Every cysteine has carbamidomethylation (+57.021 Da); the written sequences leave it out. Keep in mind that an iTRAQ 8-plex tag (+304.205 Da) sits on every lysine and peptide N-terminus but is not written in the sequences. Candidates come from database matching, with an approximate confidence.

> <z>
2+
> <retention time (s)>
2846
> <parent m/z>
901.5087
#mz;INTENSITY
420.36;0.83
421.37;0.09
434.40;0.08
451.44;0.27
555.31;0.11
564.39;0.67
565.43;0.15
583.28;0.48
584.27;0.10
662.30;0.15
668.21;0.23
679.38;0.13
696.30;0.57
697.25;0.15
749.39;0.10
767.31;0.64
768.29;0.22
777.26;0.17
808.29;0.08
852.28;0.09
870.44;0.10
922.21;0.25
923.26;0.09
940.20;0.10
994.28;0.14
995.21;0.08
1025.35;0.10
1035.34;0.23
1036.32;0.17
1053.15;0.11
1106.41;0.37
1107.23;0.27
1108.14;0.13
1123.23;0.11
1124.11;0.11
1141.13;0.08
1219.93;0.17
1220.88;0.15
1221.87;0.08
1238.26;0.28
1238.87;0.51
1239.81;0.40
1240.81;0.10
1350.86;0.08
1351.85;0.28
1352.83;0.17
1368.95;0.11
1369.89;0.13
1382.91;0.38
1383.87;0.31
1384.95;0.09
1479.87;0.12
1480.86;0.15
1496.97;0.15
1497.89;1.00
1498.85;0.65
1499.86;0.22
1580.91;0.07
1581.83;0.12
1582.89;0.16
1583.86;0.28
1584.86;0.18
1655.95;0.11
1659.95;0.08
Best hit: DYIALNEDLK
Estimated probability: 0.50
Lower-ranked matches: DYLALNEDLK [0.50]
Leucine and isoleucine cannot be told apart here.
Assigned peaks for the leading candidate: 420.36 b1, 421.37 b1 iso1, 434.40 y1-NH3, 451.44 y1, 555.31 a2, 564.39 y2, 565.43 y2 iso1, 583.28 b2, 584.27 b2 iso1, 662.30 y3-NH3, 668.21 a3, 679.38 y3, 696.30 b3, 697.25 b3 iso1, 749.39 b4-H2O, 767.31 b4, 768.29 b4 iso1, 808.29 y4, 1035.34 y6, 1036.32 y6 iso1, 1106.41 y7, 1107.23 y7 iso1, 1219.93 y8, 1220.88 y8 iso1, 1238.87 b8, 1239.81 b8 iso1, 1351.85 b9, 1352.83 b9 iso1, 1382.91 y9, 1383.87 y9 iso1

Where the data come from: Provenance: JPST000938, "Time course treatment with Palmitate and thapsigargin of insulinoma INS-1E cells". The sample derives from Rattus rattus. Conditions of this sample: material: INS-1E insulinoma cells; strain: INS-1E. Digested with trypsin. The instrument in this experiment was LTQ Orbitrap Velos; ions were fragmented by CID. Low-resolution MS/MS; allow 0.5 m/z on fragment masses.